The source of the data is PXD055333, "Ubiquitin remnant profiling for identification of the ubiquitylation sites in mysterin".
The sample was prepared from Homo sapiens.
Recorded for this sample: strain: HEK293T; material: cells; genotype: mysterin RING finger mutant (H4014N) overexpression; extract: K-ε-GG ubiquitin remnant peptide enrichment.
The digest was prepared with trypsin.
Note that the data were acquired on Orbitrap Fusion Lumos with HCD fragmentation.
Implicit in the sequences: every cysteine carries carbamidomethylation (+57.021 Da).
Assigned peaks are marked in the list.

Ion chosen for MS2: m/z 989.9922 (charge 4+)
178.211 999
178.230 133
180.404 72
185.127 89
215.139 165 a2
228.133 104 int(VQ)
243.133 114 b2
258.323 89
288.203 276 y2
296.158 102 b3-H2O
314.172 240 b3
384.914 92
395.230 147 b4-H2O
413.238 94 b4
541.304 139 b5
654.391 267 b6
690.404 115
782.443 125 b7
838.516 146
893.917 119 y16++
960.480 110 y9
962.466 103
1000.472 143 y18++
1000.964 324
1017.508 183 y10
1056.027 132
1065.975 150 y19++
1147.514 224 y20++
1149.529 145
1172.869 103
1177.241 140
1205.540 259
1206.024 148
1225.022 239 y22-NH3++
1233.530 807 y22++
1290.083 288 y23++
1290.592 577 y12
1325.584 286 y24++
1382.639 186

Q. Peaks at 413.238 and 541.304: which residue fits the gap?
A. A residue mass of 128.059, that of glutamine (Q), matches the observed gap of 128.066.

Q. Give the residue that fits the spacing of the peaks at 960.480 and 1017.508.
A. Taking the difference yields 57.028, in agreement with glycine (G), residue mass 57.021.

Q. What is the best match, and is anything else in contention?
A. ELAVQIQK[+114.0429]GLLALGDYMNVQCHACIGGTNVGEDIR, high, 99%

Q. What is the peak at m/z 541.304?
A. Ion b5 is the peak at m/z 541.304: the first 5 residues (ELAVQ), charge 1+.

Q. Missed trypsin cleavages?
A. No.

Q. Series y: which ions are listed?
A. y2, y9, y10, y12, y16, y18, y19, y20, y22, y23 and y24.

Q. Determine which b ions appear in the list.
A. b2, b3, b4, b5, b6 and b7.